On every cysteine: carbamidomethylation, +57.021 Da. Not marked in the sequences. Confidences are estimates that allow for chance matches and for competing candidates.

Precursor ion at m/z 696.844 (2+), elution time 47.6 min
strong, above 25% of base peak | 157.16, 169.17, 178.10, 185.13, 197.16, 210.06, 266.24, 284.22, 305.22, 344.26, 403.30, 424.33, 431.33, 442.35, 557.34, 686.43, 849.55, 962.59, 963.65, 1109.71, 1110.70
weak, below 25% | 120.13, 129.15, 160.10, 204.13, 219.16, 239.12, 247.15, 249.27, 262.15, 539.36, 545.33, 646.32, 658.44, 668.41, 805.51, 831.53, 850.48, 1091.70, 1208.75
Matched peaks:
185.13 → b2
157.16 → a2
284.22 → b3
1109.71 → y9
849.55 → y7
962.59 → y8
557.34 → y5
1110.70 → y9 isotope
442.35 → y4
305.22 → y3
403.30 → a4
266.24 → b3-H2O
963.65 → y8 isotope
686.43 → y6
431.33 → b4
424.33 → y4-H2O
1091.70 → y9-H2O
120.13 → imm F
831.53 → y7-H2O
668.41 → y6-H2O
1208.75 → y10
850.48 → y7 isotope
129.15 → y1-H2O
539.36 → y5-H2O
204.13 → y2
Rank 1: SPVFLYEDHTGK 0.99
Modifications: none

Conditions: The digesting enzyme was trypsin. Fragmentation = HCD. Fragment masses are of low resolution, good to about 0.5 m/z.